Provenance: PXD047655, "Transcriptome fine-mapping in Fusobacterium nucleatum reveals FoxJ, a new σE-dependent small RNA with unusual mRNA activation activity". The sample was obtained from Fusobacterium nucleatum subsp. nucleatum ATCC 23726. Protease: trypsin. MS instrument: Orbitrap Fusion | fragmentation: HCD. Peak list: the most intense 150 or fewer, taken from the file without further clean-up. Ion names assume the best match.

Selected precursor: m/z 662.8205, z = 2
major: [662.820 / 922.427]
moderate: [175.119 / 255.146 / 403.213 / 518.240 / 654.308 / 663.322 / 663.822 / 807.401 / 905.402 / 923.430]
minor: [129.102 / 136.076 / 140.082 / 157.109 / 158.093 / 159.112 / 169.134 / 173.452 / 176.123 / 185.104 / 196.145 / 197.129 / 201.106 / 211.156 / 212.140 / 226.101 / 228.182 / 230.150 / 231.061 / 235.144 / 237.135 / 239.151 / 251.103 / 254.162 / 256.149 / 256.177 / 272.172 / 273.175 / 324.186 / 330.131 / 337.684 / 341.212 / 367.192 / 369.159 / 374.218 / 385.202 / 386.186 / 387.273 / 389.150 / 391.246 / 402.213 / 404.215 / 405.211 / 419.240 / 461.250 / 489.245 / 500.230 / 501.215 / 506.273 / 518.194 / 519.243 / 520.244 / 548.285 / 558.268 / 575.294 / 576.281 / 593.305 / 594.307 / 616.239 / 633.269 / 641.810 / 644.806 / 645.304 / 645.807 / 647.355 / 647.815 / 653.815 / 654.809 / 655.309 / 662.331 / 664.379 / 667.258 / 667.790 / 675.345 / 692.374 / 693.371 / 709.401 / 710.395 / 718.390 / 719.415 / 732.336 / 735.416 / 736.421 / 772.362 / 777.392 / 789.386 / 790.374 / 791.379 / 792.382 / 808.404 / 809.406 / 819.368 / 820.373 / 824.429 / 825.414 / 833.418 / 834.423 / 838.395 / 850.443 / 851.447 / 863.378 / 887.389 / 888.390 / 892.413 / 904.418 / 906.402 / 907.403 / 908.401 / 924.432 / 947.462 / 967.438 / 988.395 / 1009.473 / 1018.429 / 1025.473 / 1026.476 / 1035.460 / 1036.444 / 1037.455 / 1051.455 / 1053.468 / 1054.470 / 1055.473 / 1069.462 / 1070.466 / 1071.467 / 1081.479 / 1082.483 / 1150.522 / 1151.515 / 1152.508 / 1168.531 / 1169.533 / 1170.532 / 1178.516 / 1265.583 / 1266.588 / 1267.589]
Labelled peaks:
662.820 precursor²⁺
922.427 b8
403.213 y3
663.322 precursor²⁺ isotope
663.822 precursor²⁺ 2nd isotope
807.401 b7
654.308 precursor-NH3²⁺
518.240 y4
255.146 y2-NH3
923.430 b8 isotope
175.119 y1
905.402 b8-NH3
272.172 y2
1053.468 b9
654.809 precursor-NH3²⁺ isotope
1069.462 y9
906.402 b8-NH3 isotope
1168.531 y10
790.374 b7-NH3
404.215 y3 isotope
808.404 b7 isotope
157.109 y1-H2O
924.432 b8 2nd isotope
655.309 precursor-NH3²⁺ 2nd isotope
519.243 y4 isotope
1054.470 b9 isotope
653.815 precursor-H2O²⁺
593.305 b5
239.151 b2-NH3
1169.533 y10 isotope
1070.466 y9 isotope
158.093 y1-NH3
386.186 y3-NH3
819.368 y7
692.374 b6
904.418 b8-H2O
907.403 b8-NH3 2nd isotope
664.379 a6
791.379 b7-NH3 isotope
1025.473 a9
228.182 a2
1150.522 b10
256.149 y2-NH3 isotope
385.202 y3-H2O
1036.444 b9-NH3
1055.473 b9 2nd isotope
136.076 imm Y
1071.467 y9 2nd isotope
809.406 b7 2nd isotope
633.269 y5
1170.532 y10 2nd isotope
732.336 y6
256.177 b2
402.213 b3-NH3
576.281 b5-NH3
506.273 b4
501.215 y4-NH3
575.294 b5-H2O
273.175 y2 isotope
675.345 b6-NH3
1037.455 b9-NH3 isotope
594.307 b5 isotope
391.246 a3
489.245 b4-NH3
1051.455 y9-H2O
231.061 int DD
789.386 b7-H2O
330.131 int VDD
616.239 y5-NH3
419.240 b3
820.373 y7 isotope
254.162 y2-H2O
520.244 y4 2nd isotope
500.230 y4-H2O
908.401 b8-NH3 3rd isotope
1026.476 a9 isotope
337.684 b6-H2O²⁺
1035.460 b9-H2O
176.123 y1 isotope
792.382 b7-NH3 2nd isotope
693.371 b6 isotope
251.103 int YS
ID: RVYSSVDDMPR
P(correct): 0.99
Modifications: none
Monoisotopic mass: 1323.6241 Da
Share of listed intensity explained: 88%
Bonds covered: 10 of 10
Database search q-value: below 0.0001
Source protein: Small ribosomal subunit protein uS8 (rpsH, Q8RIH0)
Position in protein: 86-96
Observed mass: 1323.626 Da